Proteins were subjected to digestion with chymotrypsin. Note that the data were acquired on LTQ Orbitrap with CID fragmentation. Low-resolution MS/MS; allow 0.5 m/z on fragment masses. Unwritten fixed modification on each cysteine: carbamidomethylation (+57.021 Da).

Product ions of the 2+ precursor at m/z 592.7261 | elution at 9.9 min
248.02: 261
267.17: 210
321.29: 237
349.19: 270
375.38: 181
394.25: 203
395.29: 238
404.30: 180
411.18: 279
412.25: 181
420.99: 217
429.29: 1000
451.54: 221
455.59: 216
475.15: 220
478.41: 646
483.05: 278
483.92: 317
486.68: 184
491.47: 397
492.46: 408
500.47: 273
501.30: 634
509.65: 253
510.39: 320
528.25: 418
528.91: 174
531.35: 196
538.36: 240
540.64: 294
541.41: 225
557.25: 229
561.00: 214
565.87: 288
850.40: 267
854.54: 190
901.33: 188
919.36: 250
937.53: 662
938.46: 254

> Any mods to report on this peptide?
Nope.

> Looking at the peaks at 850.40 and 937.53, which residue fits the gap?
Difference 87.13, in line with serine (S) (residue mass 87.03).

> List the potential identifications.
SCSSCQHATF (99%)

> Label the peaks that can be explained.
y2 +TF 267.17; y4 +HA 475.15; y7 +SCQ 850.40; y8 +S 937.53; b2 +SC 248.02; b9++ 510.39; y8-H2O 919.36; b4-H2O 404.30; b8-NH3 901.33; a4 394.25; y8 iso1 938.46

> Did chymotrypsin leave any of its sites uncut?
Missed sites: 0.

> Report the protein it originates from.
Histidine-rich glycoprotein (HRG, P04196), residues 323 to 332.

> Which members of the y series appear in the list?
y2, y4, y7 and y8.